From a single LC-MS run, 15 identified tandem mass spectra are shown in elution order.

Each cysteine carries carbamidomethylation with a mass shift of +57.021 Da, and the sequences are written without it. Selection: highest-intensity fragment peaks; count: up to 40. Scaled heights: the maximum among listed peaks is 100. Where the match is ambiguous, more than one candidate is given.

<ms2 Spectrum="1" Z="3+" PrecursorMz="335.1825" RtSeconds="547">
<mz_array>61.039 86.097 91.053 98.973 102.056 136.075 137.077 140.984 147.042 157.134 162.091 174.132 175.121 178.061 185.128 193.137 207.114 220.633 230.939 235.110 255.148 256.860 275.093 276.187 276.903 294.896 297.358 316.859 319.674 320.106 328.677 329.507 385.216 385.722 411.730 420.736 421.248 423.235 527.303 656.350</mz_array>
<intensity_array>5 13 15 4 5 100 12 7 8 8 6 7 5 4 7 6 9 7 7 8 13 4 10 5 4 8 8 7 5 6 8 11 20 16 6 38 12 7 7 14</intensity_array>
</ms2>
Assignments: y1 +R (175.121), y4 +SHK (527.303), y5 +E (656.350), y5(2+) (328.677), y6(2+) +L (385.216), y7(2+) +A (420.736), b2 +YA (235.110), y4-H2O(2+) (255.148), y5-H2O(2+) (319.674), y7-H2O(2+) (411.730), a2 (207.114), parent-NH3(3+) (329.507), internal AL-CO (157.134), internal AL (185.128), L/I immonium (86.097), E immonium (102.056), Y immonium (136.075), Y immonium iso1 (137.077)
Call: YALESHKR - almost certain, 99%
Modifications: none
Formula: C44H70N14O13
Backbone bonds with an ion: 5 of 7

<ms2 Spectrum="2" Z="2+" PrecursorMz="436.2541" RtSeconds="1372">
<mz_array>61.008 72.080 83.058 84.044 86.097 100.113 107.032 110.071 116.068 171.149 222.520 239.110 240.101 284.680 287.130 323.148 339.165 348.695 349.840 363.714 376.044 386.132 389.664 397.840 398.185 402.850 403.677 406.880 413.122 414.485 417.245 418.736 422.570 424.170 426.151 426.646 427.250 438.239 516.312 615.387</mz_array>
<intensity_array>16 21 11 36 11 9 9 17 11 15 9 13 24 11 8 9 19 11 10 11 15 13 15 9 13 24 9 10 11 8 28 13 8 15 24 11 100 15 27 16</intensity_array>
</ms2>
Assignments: y3 +IER (417.245), y4 +V (516.312), y5 +V (615.387), y2-NH3 (287.130), y6-NH3(2+) (363.714), b2-H2O (239.110), b2-NH3 (240.101), b3-NH3 (339.165), b4-NH3 (438.239), parent-H2O(2+) (427.250), V immonium (72.080), E-H2O immonium (84.044), L/I immonium (86.097)
Call: QQVVIER - highly likely, 95%
Modifications: none
Formula: C37H66N12O12
Backbone bonds with an ion: 3 of 6

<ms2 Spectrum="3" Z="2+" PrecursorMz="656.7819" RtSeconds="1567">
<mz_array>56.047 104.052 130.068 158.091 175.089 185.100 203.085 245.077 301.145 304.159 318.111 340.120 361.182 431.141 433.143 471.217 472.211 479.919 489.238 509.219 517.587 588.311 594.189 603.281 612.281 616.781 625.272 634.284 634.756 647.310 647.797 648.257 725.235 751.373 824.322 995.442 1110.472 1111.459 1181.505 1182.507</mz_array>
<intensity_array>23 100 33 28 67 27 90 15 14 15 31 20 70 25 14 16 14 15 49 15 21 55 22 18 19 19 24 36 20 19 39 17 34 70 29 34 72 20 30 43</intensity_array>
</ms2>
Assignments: y2 +ER (304.159), y3 +G (361.182), y4 +Q (489.238), y5 +V (588.311), y6 +Y (751.373), y8 +DE (995.442), y9 +D (1110.472), y10 +A (1181.505), b2 +MA (203.085), b3 +D (318.111), b4 +D (433.143), b6 +EY (725.235), b7 +V (824.322), y1-NH3 (158.091), y4-NH3 (472.211), a2 (175.089), parent-NH3(2+) (648.257), internal DE (245.077), internal ADDE (431.141), M immonium (104.052), y10 iso1 (1182.507)
Call: MADDEYVQGER - almost certain, 99%
Modifications: none
Formula: C53H81N15O22S
Backbone bonds with an ion: 9 of 10

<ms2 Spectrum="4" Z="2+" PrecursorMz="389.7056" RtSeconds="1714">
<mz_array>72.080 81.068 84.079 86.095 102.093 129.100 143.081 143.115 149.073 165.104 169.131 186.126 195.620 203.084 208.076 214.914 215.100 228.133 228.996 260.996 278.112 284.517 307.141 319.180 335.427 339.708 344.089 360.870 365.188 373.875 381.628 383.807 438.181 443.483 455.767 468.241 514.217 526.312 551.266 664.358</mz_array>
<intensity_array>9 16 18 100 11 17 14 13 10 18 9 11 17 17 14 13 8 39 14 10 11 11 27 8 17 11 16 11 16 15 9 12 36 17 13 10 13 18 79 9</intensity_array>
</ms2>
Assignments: y2 +CK (307.141), y3 +M (438.181), y4 +I (551.266), y5 +I (664.358), b3 +GGI (228.133), K-NH3 immonium (84.079), L/I immonium (86.095)
Call: GGIIMCK - highly likely, 90%
Modifications: only the fixed ones
Formula: C32H59N9O9S2
Backbone bonds with an ion: 4 of 6

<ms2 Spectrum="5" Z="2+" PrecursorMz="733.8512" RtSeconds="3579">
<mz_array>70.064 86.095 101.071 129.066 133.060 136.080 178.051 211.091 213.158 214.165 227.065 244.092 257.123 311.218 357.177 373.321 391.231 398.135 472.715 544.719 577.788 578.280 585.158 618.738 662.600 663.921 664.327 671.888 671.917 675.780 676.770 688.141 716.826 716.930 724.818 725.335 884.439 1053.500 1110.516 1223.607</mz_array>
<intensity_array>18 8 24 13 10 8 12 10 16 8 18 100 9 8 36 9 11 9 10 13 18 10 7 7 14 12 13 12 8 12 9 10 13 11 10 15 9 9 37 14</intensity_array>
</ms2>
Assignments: y9 (1053.500), y10 +G (1110.516), y11 +I (1223.607), b2 +DQ (244.092), b3 +I (357.177), b2-NH3 (227.065), parent-NH3(2+) (725.335), L/I immonium (86.095), Q immonium (101.071)
Call: DQIGGTFQNDMLK - highly likely, 90%
Modifications: none
Formula: C62H99N17O22S
Backbone bonds with an ion: 3 of 12

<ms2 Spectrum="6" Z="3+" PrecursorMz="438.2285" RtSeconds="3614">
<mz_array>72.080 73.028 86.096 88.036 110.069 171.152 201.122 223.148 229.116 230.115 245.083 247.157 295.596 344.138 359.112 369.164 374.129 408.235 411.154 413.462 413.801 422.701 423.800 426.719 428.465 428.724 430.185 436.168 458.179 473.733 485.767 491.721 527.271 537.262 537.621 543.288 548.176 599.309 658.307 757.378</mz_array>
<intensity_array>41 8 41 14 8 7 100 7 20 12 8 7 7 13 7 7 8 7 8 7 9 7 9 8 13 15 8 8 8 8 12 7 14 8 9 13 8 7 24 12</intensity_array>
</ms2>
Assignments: y5 (527.271), y6 +M (658.307), y7 +V (757.378), y8(2+) +V (428.724), b2 +DI (229.116), a2 (201.122), V immonium (72.080), L/I immonium (86.096), H immonium (110.069)
Call: DIDLVVMGTHGR - highly likely, 90%
Modifications: none
Formula: C55H93N17O18S
Backbone bonds with an ion: 5 of 11

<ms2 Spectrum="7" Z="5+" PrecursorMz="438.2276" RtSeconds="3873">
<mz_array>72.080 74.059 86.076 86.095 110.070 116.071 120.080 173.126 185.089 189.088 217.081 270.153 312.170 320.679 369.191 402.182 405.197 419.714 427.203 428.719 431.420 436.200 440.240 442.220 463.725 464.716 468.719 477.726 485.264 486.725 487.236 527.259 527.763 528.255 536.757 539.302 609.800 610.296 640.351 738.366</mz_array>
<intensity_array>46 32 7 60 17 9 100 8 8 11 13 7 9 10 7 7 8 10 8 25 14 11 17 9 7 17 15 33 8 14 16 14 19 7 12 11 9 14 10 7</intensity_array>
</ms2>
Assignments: y3 +QHR (440.240), y4 +V (539.302), y4(2+) (270.153), y5 +T (640.351), y5(2+) (320.679), y7(2+) +TD (428.719), y8(2+) +I (485.264), b7(2+) (436.200), b8(2+) +T (486.725), b10(2+) +VF (609.800), y5-NH3(2+) (312.170), y6-NH3 (738.366), y6-H2O(2+) (369.191), y7-H2O(2+) (419.714), b7-H2O(2+) (427.203), b8-H2O(2+) (477.726), b9-H2O(2+) (527.259), internal TD-CO (189.088), internal TD (217.081), V immonium (72.080), T immonium (74.059), L/I immonium (86.095), H immonium (110.070), F immonium (120.080), b9-H2O(2+) iso1 (527.763), b10(2+) iso1 (610.296)
Call: DRDFVHTTVFITDTVQHR - highly likely, 90%
Modifications: none
Formula: C96H147N29O30
Backbone bonds with an ion: 7 of 17

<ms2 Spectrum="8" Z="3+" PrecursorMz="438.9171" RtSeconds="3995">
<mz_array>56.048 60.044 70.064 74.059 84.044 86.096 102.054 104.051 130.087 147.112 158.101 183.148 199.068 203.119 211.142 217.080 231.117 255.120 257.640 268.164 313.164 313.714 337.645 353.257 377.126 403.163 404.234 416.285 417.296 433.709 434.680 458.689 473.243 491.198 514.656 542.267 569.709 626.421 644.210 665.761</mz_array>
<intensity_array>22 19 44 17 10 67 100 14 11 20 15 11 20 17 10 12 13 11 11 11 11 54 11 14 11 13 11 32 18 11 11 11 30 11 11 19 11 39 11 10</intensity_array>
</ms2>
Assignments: y1 +K (147.112), y1(2+) (74.059), y4 +GIV (416.285), y6 +PI (626.421), y6(2+) (313.714), b2 +MV (231.117), b4 +IE (473.243), y1-NH3 (130.087), b5-H2O (542.267), a2 (203.119), internal PI-CO (183.148), internal PI (211.142), internal ES (217.080), internal PIG (268.164), S immonium (60.044), P immonium (70.064), E-H2O immonium (84.044), L/I immonium (86.096), E immonium (102.054), M immonium (104.051)
Call: MVIESEPIGIVK - highly likely, 90%
Modifications: none
Formula: C59H103N13O18S
Backbone bonds with an ion: 5 of 11

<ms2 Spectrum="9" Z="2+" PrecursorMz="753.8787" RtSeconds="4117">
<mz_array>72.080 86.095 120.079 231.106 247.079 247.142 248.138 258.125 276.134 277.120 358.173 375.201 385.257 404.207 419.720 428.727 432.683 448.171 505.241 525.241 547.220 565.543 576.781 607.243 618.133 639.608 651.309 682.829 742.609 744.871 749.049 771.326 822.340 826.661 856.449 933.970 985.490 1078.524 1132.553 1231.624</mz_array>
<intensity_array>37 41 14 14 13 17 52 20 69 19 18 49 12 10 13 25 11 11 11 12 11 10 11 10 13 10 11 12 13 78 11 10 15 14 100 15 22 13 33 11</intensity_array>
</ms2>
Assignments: y3 +PLR (385.257), y8 (856.449), y8(2+) (428.727), y9 +E (985.490), y10 +F (1132.553), y11 +V (1231.624), b2 +QF (276.134), b3 +V (375.201), b5 +FE (651.309), y8-H2O(2+) (419.720), b2-H2O (258.125), b3-NH3 (358.173), b4-NH3 (505.241), a2 (248.138), parent-H2O(2+) (744.871), internal FV (247.142), V immonium (72.080), L/I immonium (86.095), F immonium (120.079)
Call: QFVFEPGTSEPLR - highly likely, 90%
Modifications: none
Formula: C69H103N17O21
Backbone bonds with an ion: 5 of 12

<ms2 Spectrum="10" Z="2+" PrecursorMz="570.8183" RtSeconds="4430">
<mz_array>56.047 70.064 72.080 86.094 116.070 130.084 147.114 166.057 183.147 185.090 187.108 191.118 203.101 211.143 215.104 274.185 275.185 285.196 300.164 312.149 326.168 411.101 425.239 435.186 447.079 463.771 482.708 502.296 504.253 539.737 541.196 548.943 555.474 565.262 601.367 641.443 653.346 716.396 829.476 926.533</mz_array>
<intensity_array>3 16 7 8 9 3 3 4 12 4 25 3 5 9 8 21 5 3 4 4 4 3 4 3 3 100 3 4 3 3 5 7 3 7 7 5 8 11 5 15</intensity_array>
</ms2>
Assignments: y2 +VR (274.185), y4 +ID (502.296), y5 +V (601.367), y6 +D (716.396), y7 +L (829.476), y8 +P (926.533), y8(2+) (463.771), b2 +DV (215.104), b4 +PL (425.239), a2 (187.108), internal PL (211.143), P immonium (70.064), V immonium (72.080), L/I immonium (86.094)
Call: DVPLDVIDVR - almost certain, 99%
Modifications: none
Formula: C50H85N13O17
Backbone bonds with an ion: 6 of 9

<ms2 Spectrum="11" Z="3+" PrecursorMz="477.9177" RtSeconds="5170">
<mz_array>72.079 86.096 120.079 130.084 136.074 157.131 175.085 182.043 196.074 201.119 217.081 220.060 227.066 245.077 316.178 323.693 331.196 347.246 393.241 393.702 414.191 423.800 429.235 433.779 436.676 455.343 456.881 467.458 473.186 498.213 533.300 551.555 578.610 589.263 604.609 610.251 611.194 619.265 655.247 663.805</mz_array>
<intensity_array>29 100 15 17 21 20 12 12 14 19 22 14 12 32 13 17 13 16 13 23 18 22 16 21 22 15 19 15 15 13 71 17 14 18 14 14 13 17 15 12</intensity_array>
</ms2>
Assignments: y5 (533.300), y6(2+) +L (323.693), b2 +DE (245.077), y8-NH3(2+) (429.235), b2-H2O (227.066), b6-H2O (655.247), a2 (217.081), L/I immonium (86.096)
Call: DEAIEDLLSTGIR - highly likely, 90%
Modifications: none
Formula: C60H102N16O24
Backbone bonds with an ion: 3 of 12

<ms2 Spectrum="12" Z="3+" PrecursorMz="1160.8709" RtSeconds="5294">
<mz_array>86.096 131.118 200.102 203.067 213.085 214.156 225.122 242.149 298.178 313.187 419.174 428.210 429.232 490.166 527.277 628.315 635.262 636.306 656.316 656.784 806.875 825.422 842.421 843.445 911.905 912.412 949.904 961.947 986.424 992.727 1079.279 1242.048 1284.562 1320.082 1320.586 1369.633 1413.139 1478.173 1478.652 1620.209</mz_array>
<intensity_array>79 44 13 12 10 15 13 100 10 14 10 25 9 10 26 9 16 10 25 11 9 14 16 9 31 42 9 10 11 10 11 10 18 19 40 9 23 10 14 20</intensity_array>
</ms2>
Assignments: y5 (635.262), y15(2+) (911.905), y22(2+) (1284.562), y23(2+) +A (1320.082), y24(2+) +V (1369.633), y25(2+) +S (1413.139), y29(2+) (1620.209), b2 +LQ (242.149), b3 +A (313.187), b4 +D (428.210), b5 +V (527.277), b6 +E (656.316), b8 +SV (842.421), b2-NH3 (225.122), a2 (214.156), internal QA (200.102), internal PD (213.085), L/I immonium (86.096), y15(2+) iso1 (912.412), y23(2+) iso1 (1320.586)
Call: LQADVESVASESDLDVPDLSVYYNVHTDEDR - highly likely, 90%
Modifications: none
Formula: C148H226N38O59
Backbone bonds with an ion: 10 of 30

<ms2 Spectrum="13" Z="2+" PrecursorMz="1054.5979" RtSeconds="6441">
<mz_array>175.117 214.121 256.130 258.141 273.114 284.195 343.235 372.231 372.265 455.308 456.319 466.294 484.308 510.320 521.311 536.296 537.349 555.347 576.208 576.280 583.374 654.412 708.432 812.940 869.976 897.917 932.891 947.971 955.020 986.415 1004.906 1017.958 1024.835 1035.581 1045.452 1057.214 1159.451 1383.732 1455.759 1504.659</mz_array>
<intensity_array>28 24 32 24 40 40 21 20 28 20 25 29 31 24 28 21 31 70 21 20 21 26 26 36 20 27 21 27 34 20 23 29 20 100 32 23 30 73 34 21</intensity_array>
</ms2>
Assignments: y1 +R (175.117), y9 (1035.581), y13 (1383.732), y16(2+) +AVA (812.940), b3 +TVG (258.141), b5 +LL (484.308), b6 +A (555.347), b7 +V (654.412), y4-H2O (536.296), b5-H2O (466.294), internal GLL (284.195)
Call: TVGLLAVAGGSFPVTALEHLR - highly likely, 90%
Modifications: none
Formula: C96H158N26O27
Backbone bonds with an ion: 7 of 20

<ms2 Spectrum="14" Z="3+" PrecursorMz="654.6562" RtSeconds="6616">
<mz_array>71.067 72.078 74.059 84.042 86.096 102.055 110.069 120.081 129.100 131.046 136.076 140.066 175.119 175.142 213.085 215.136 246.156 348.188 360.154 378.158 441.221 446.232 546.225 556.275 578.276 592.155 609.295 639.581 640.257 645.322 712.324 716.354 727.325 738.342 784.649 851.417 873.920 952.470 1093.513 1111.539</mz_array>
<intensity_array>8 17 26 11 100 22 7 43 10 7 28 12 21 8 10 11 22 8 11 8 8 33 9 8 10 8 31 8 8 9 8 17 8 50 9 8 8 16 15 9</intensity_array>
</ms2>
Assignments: y1 +R (175.119), y2 +A (246.156), y4 +AE (446.232), y5 +Y (609.295), y6 +E (738.342), y7 +I (851.417), y8 +T (952.470), b10 (1111.539), b7-H2O (716.354), b10-H2O (1093.513), internal TI (215.136), internal SLF (348.188), V immonium (72.078), T immonium (74.059), L/I immonium (86.096), E immonium (102.055), F immonium (120.081), Y immonium (136.076)
Call: FGTVESLFETIEYAEAR - highly likely, 90%
Modifications: none
Formula: C89H132N20O30
Backbone bonds with an ion: 7 of 16

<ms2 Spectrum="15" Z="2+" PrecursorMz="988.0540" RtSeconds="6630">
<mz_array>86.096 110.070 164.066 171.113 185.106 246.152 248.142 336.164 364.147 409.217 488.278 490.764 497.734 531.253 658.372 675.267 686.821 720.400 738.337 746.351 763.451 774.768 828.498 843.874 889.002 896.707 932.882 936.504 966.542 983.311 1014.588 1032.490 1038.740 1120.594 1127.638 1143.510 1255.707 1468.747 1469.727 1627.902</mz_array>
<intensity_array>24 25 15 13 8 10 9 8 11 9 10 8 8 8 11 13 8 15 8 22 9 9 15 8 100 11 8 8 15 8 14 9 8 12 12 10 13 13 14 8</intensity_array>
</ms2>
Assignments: y2 +AR (246.152), y4 +EL (488.278), y8 (828.498), y11 +LAD (1127.638), y13 +GA (1255.707), y18(2+) (889.002), b3 +TPH (336.164), b7 (720.400), b11-H2O (1014.588), a2 (171.113), internal HGTL (409.217), L/I immonium (86.096), H immonium (110.070)
Call: TPHGTLLGALADVAAVELAR - highly likely, 90%
Modifications: none
Formula: C87H147N25O27
Backbone bonds with an ion: 7 of 19

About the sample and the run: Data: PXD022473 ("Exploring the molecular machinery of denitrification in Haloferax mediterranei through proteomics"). Biological source: Haloferax mediterranei ATCC 33500. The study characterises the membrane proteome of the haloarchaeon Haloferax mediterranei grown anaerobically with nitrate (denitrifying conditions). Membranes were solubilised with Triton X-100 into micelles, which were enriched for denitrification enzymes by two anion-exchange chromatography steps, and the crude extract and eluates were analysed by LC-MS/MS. Experimental condition: strain: R-4 (ATCC 33500); material: membrane fraction (detergent micelles); genotype: wild type; treatment: anaerobic with 50 mM nitrate (denitrifying); time: 6 days anaerobic incubation; medium: 20% salt water with 0.5% yeast extract; extract: Triton X-100 solubilised membrane proteins; method: reversed-phase peptide LC, positive ESI QTOF, Auto MS/MS. Proteolysis: trypsin. Acquired with CID fragmentation.